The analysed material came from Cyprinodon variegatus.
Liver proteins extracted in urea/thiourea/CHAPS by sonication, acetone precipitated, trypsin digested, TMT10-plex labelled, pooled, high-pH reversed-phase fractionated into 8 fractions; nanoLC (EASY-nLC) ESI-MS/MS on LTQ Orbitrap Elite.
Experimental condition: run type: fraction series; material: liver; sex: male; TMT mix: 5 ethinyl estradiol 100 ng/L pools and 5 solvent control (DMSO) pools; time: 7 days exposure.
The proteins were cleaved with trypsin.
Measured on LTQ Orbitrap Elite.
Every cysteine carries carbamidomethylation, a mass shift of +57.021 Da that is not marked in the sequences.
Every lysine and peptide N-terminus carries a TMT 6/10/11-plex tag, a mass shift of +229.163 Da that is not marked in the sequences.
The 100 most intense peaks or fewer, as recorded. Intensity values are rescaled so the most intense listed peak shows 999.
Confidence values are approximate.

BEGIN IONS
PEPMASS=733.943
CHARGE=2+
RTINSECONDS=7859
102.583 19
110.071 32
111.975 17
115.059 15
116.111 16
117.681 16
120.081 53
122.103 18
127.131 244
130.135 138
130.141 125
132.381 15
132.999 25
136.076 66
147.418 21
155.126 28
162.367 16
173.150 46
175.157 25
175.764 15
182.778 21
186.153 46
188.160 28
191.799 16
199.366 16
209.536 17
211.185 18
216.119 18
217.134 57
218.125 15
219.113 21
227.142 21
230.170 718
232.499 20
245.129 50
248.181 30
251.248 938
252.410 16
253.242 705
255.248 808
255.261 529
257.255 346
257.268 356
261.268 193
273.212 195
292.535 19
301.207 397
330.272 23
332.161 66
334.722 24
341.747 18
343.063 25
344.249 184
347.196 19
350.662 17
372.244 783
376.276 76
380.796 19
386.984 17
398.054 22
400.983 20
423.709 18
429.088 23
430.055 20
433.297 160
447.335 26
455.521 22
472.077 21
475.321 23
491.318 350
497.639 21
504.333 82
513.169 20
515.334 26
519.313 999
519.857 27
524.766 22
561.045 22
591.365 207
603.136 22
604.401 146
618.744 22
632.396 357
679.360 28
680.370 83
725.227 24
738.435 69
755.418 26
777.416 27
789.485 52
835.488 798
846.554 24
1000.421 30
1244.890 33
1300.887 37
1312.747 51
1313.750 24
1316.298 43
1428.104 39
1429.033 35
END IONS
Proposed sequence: AAFLPFSAGK - moderate or AAFIPFSAGK - very low
Leucine and isoleucine cannot be told apart here.
Neutral mass: 1465.871 Da
Ions assigned for the leading candidate: 376.276 (y1) | 433.297 (y2) | 504.333 (y3) | 591.365 (y4) | 738.435 (y5) | 835.488 (y6) | 301.207 (b1) | 372.244 (b2) | 519.313 (b3) | 632.396 (b4) | 273.212 (a1) | 344.249 (a2) | 491.318 (a3) | 604.401 (a4) | 217.134 (int PF-CO) | 219.113 (int AF) | 245.129 (int PF) | 332.161 (int PFS) | 120.081 (F immonium) | 230.170 (whole tag) | 127.131 (tag reporter) | 130.135 (tag reporter) | 130.141 (tag reporter)